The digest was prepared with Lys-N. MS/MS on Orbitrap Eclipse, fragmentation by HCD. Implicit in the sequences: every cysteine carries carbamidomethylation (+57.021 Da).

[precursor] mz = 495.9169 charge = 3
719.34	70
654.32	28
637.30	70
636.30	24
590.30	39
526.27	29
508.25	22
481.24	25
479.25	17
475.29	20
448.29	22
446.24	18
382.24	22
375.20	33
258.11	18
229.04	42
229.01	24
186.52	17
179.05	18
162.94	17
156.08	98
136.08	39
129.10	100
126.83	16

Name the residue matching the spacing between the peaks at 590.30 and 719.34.
The gap comes to 129.04. The residue that fits is glutamate (E), residue mass 129.04.

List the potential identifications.
KVM(+15.99)SQEIQEQLH (confidence 99%)

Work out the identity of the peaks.
156.08 (y1+), 258.11 (int. QE), 375.20 (b3+), 508.25 (y4-H2O+), 526.27 (y4+), 590.30 (b5+), 637.30 (y5-NH3+), 654.32 (y5+), 719.34 (b6+)

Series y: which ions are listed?
y1, y4 and y5.

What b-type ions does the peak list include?
b3, b5 and b6.